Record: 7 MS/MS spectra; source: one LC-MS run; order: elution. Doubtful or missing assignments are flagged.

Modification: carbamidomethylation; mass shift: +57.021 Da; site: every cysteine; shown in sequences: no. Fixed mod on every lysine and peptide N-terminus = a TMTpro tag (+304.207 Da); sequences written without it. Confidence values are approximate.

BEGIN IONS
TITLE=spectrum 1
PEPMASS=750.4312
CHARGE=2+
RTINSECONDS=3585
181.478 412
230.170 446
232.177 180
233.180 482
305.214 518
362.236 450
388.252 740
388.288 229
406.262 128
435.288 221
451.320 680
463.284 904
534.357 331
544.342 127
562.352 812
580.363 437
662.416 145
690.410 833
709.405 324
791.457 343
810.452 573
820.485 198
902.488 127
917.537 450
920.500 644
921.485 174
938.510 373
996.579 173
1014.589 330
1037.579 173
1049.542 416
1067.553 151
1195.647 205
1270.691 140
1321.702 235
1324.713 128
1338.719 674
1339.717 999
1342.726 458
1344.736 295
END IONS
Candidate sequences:
#1 GTVQTEEK (prob. 99%)
Annotation: {"451.320": "y1", "580.363": "y2", "709.405": "y3", "810.452": "y4", "938.510": "y5", "1037.579": "y6", "362.236": "b1", "463.284": "b2", "562.352": "b3", "690.410": "b4", "791.457": "b5", "920.500": "b6", "1049.542": "b7", "921.485": "y5-NH3", "544.342": "b3-H2O", "902.488": "b6-H2O", "435.288": "a2", "534.357": "a3", "662.416": "a4", "305.214": "tag ion"}

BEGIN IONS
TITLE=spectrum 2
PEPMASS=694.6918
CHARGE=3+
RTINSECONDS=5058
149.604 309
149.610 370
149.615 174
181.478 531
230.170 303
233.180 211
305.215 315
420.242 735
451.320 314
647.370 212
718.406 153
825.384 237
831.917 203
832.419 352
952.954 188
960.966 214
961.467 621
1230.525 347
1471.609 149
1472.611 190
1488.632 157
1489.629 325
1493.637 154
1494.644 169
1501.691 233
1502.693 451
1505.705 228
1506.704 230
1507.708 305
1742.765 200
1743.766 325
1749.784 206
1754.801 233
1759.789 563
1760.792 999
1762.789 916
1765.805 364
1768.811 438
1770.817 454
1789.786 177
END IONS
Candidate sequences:
#1 DINAYNGETPTEK, carrying a sodium ion in place of a proton (+21.982 Da) at an undetermined site (prob. 40%)
Annotation: {"451.320": "y1", "831.917": "y12^2", "420.242": "b1", "647.370": "b3", "718.406": "b4", "305.215": "tag ion", "832.419": "y12^2 isotope"}

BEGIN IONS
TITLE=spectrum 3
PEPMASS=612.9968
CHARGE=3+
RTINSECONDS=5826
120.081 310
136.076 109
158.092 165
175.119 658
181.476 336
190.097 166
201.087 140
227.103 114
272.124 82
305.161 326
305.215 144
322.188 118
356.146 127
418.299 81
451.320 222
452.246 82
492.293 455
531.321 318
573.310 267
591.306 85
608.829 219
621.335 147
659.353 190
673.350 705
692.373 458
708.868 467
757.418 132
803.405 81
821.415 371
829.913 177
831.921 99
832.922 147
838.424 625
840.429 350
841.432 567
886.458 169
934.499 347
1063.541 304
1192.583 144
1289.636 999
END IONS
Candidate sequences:
#1 SRPEELEAEAVFR (prob. 99%)
Annotation: {"175.119": "y1", "322.188": "y2", "492.293": "y4", "621.335": "y5", "692.373": "y6", "821.415": "y7", "934.499": "y8", "1063.541": "y9", "1192.583": "y10", "1289.636": "y11", "452.246": "b5^2", "573.310": "b7^2", "608.829": "b8^2", "673.350": "b9^2", "708.868": "b10^2", "158.092": "y1-NH3", "305.161": "y2-NH3", "803.405": "y7-H2O", "531.321": "b2-NH3", "757.418": "b4-NH3", "886.458": "b5-NH3", "201.087": "int. EA", "227.103": "int. PE", "272.124": "int. AEA", "356.146": "int. PEE", "120.081": "imm. F", "305.215": "tag ion"}

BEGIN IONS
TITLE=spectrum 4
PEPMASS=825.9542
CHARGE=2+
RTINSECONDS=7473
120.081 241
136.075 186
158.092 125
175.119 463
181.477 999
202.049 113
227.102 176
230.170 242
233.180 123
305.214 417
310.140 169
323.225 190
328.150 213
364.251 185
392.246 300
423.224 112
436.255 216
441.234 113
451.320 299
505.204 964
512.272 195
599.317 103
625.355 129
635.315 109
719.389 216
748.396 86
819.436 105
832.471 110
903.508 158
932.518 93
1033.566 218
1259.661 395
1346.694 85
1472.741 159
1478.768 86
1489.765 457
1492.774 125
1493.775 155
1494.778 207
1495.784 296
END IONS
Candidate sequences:
#1 SPETIALIW[+31.9898]ER (prob. 85%)
Annotation: {"175.119": "y1", "635.315": "y4", "748.396": "y5", "819.436": "y6", "932.518": "y7", "1033.566": "y8", "1259.661": "y10", "392.246": "b1", "719.389": "b4", "832.471": "b5", "903.508": "b6", "158.092": "y1-NH3", "505.204": "y3-NH3", "364.251": "a1", "310.140": "int. PET-H2O", "328.150": "int. PET", "441.234": "int. PETI", "512.272": "int. PETIA", "625.355": "int. PETIAL", "305.214": "tag ion"}

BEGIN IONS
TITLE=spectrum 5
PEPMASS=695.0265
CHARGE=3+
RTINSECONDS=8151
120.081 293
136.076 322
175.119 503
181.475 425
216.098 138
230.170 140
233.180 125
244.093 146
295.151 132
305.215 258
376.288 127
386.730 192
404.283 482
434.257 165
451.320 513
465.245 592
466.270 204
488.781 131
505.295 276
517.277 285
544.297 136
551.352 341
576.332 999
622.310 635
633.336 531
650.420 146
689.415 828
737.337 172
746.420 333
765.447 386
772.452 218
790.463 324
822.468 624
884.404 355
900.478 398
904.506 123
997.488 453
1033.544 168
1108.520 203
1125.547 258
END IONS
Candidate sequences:
#1 CPALLCYPASVLEER isolated at M+1 (prob. 60%)
Annotation: {"175.119": "y1", "900.478": "y8", "465.245": "b1", "633.336": "b3", "746.420": "b4", "136.076": "imm. Y", "305.215": "tag ion"}

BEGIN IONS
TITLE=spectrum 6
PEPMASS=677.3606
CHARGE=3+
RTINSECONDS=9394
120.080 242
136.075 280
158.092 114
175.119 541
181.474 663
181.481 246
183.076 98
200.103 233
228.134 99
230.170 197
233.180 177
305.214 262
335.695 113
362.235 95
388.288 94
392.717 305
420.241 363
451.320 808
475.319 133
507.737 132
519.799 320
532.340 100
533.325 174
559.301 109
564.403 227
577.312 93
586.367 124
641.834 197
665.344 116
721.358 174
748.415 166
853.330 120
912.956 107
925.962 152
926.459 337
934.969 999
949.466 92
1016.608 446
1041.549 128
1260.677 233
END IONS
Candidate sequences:
#1 GLGTDEDSILNLLTSR and a sodium ion in place of a proton (+21.982 Da), position not fixed by the fragments (prob. 40%)
Annotation: {"175.119": "y1", "1016.608": "y9", "577.312": "y10^2", "641.834": "y11^2", "362.235": "b1", "475.319": "b2", "532.340": "b3", "748.415": "b5", "158.092": "y1-NH3", "305.214": "tag ion"}

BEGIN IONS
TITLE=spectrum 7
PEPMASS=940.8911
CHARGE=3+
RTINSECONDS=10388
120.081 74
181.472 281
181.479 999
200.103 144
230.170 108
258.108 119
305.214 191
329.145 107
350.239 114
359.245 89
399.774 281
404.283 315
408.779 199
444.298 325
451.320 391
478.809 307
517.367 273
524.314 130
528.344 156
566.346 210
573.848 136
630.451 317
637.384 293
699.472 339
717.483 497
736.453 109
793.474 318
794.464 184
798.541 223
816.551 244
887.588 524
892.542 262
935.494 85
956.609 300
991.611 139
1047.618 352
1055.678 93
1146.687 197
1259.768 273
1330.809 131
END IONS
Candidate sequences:
#1 VLLSVACVLAQEQLVVGVADK isolated at M+1 (prob. 99%)
Annotation: {"451.320": "y1", "566.346": "y2", "637.384": "y3", "736.453": "y4", "793.474": "y5", "892.542": "y6", "991.611": "y7", "404.283": "b1", "517.367": "b2", "630.451": "b3", "717.483": "b4", "816.551": "b5", "887.588": "b6", "1047.618": "b7", "1146.687": "b8", "1259.768": "b9", "1330.809": "b10", "699.472": "b4-H2O", "798.541": "b5-H2O", "200.103": "int. AQ", "258.108": "int. QE", "329.145": "int. AQE", "305.214": "tag ion"}

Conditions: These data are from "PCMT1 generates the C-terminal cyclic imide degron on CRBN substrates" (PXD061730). Species listed for the study: Homo sapiens and Mus musculus. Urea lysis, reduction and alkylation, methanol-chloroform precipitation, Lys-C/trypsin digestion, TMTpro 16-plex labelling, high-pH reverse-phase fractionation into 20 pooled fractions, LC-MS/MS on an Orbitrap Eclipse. The sample: run type: fraction series; material: hippocampus; tmt channels: wild type and Crbn knockout mice (4 each); fraction: 14. The enzyme used for digestion was trypsin. Fragment spectra were generated by HCD and measured on Orbitrap Eclipse.